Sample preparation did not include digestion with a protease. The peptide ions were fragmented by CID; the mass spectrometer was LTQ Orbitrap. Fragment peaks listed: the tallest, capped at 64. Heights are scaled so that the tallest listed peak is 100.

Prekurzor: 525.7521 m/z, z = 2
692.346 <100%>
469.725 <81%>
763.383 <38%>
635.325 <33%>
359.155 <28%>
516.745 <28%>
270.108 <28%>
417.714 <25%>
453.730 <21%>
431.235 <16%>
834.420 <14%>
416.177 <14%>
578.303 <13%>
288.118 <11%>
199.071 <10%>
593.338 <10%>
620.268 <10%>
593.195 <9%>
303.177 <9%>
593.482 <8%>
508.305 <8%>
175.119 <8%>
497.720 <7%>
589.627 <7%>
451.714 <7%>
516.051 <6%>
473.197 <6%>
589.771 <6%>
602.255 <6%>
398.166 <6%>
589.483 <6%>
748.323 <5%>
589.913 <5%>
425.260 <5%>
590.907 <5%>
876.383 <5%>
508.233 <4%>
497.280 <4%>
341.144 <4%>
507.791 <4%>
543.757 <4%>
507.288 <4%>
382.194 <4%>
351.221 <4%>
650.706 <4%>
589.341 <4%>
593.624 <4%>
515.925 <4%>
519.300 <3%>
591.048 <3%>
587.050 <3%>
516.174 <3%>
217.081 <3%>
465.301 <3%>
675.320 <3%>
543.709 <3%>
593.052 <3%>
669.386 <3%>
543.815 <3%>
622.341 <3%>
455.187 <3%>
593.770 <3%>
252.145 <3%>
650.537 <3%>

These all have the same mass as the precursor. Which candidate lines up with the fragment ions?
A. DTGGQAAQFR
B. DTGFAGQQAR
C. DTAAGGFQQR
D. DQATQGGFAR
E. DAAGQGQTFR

The answer is DTAAGGFQQR, option C.

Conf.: secure, 99%
Peak annotations:
mz,ion
175.119,y(1)
199.071,b(2)-H2O
217.081,b(2)
270.108,b(3)-H2O
288.118,b(3)
303.177,y(2)
341.144,b(4)-H2O
359.155,b(4)
382.194,y(7)++
398.166,b(5)-H2O
416.177,b(5)
417.714,y(8)++
431.235,y(3)
455.187,b(6)-H2O
473.197,b(6)
516.745,p-H2O++
578.303,y(4)
602.255,b(7)-H2O
620.268,b(7)
635.325,y(5)
675.320,y(6)-NH3
692.346,y(6)
748.323,b(8)
763.383,y(7)
834.420,y(8)
876.383,b(9)